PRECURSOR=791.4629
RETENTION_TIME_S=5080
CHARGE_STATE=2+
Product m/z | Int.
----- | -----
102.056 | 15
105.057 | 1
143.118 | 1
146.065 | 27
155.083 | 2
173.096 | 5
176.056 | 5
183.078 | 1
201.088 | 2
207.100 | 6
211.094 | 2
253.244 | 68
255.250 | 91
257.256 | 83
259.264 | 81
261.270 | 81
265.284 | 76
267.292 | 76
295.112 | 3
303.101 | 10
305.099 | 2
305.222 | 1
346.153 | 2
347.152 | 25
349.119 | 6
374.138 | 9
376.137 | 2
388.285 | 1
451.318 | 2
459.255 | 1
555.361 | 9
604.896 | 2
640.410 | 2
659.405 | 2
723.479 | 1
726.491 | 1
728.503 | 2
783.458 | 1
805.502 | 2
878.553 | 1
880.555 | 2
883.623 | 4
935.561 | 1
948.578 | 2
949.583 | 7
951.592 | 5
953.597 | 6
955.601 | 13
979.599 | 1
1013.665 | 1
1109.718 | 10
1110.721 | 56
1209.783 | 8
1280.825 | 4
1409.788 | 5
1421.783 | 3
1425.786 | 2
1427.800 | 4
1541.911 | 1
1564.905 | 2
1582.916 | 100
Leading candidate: [Acetyl]-MEAVPEK[TMTpro]K[TMTpro], probable
Modifications: acetylation on the N-terminus, a TMTpro tag on K7 and a TMTpro tag on K8 | Formula: C58[13C]14H122N12[15N]4O20S | Calculated mass: 1580.9093 Da | Mass error: +1.2 ppm | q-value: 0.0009 | Measured neutral mass: 1580.911 Da | Order not fixed by the main ion series: M1-E2, P5-E6
Peak annotations:
146.065 a1
102.056 immonium E
1109.718 y4
303.101 b2
374.138 b3
555.361 y4++
883.623 y2
451.318 y1
604.896 y5++
640.410 y6++

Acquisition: Sample organism: Cricetulus griseus. Digestion of the proteins employed trypsin. Mass spectrometer used: timsTOF Pro.